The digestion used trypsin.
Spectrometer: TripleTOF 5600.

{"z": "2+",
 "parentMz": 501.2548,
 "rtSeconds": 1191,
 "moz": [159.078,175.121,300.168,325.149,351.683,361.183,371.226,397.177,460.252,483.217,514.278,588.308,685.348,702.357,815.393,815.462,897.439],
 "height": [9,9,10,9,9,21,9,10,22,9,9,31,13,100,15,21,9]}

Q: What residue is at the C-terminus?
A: R = arginine.

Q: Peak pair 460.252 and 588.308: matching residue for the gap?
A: Here the gap is 128.056, a match for glutamine (Q) with its residue mass of 128.059.

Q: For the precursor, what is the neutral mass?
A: 1000.495 Da, the result of (m/z minus 1.00728) times 2.

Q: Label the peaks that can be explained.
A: 175.121 y1, 361.183 y3, 460.252 y4, 588.308 y5, 702.357 y6, 351.683 y6++, 397.177 b4-NH3, 159.078 a2

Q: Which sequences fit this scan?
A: DAINQVADR [99%]

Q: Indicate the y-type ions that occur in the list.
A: y1, y3, y4, y5 and y6.

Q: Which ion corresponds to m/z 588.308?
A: The ion at m/z 588.308 is y5, corresponding to the last 5 residues (QVADR), charge 1+.

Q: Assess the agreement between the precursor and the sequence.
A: Using the theoretical m/z of 501.2542, one obtains an error of +1.3 ppm.

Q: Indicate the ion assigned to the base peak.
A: The ion at m/z 702.357 is y6, corresponding to the last 6 residues (NQVADR), charge 1+.